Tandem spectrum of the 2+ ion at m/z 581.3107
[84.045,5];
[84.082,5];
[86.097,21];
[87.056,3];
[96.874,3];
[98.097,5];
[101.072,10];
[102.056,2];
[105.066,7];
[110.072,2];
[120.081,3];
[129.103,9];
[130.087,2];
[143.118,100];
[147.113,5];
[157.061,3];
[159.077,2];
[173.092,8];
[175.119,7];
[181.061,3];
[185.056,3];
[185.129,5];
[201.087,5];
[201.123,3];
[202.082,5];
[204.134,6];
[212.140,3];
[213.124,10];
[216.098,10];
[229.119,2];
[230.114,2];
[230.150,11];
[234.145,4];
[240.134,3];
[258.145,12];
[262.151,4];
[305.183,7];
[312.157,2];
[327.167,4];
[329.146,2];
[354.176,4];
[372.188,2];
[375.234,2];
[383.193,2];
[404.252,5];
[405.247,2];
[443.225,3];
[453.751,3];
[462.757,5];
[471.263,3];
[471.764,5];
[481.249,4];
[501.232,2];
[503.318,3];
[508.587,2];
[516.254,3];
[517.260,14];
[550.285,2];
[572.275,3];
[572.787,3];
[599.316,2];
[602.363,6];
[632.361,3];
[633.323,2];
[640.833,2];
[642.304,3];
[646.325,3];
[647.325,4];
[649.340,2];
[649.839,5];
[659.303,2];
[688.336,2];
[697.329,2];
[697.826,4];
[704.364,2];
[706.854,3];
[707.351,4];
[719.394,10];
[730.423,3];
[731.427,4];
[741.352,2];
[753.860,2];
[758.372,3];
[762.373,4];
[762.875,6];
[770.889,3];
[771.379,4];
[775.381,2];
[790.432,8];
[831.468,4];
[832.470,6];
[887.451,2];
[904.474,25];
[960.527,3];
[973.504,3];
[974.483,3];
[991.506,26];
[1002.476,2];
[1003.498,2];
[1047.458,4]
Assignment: [Carbamidomethyl]-ISNASEVVASK
Probability correct: 75%
Competing matches: nothing close
Neutral mass: 1160.607 Da
Annotated peaks:
ion	m/z
a1	143.118
y10	991.506
y9	904.474
imm L/I	86.097
b2	258.145
a2	230.150
y7	719.394
y1-H2O	129.103
y8	790.432
y3	305.183
y1	147.113
y4	404.252
imm E-H2O	84.045
internal-SN	202.082
imm K-NH3	84.082
y2	234.145
b3-H2O	354.176
b4	443.225
y5	503.318
imm N	87.056
b2-H2O	240.134
y6	632.361
internal-EV-CO	201.123
y10-H2O	973.504
b7	758.372
y10-NH3	974.483
imm E	102.056
y9-NH3	887.451
b3	372.188
y1-NH3	130.087
internal-EV	229.119
b6	659.303
internal-AS	159.077

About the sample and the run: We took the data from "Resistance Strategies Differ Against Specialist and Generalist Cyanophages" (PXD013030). Experimental condition: organism: Synechococcus; treatment: cyanophage infection. Proteins were proteolysed with trypsin. Spectra from Q Exactive, fragmentation method HCD.